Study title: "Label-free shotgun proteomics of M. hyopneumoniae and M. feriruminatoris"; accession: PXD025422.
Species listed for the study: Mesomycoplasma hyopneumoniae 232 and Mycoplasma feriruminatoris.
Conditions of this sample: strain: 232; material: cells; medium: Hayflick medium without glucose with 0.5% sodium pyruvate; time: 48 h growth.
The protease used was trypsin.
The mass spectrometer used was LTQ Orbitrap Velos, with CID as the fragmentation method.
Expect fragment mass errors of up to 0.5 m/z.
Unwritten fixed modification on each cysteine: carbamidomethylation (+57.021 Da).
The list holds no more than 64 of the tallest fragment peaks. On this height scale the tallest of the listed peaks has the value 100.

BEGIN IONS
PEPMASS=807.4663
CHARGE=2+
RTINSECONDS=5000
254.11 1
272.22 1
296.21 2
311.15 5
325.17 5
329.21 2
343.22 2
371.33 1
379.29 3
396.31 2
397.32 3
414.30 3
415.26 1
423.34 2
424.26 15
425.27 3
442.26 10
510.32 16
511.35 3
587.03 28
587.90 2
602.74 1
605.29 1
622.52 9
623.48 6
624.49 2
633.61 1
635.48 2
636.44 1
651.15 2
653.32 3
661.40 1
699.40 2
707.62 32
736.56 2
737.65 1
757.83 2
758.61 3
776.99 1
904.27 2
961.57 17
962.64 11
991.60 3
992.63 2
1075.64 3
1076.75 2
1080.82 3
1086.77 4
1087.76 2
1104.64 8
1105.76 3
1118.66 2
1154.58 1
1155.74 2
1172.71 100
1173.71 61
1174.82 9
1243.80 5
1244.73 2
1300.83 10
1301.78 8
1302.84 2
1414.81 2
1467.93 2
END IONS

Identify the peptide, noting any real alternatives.
VTIGAPNPQLISYIK [0.99]

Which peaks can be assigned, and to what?
423.34 (y3 +YIK), 510.32 (y4 +S), 736.56 (y6 +LI), 961.57 (y8 +PQ), 1075.64 (y9 +N), 1172.71 (y10 +P), 587.03 (y10++), 1243.80 (y11 +A), 622.52 (y11++), 1300.83 (y12 +G), 707.62 (y13++ +I), 442.26 (b5), 653.32 (b7 +PN), 991.60 (b10 +PQL), 1104.64 (b11 +I), 296.21 (b3-H2O), 424.26 (b5-H2O), 635.48 (b7-H2O), 1086.77 (b11-H2O), 343.22 (a4), 414.30 (a5), 737.65 (y6 13C), 962.64 (y8 13C), 992.63 (b10 13C), 1105.76 (b11 13C), 1173.71 (y10 13C), 1244.73 (y11 13C), 1301.78 (y12 13C)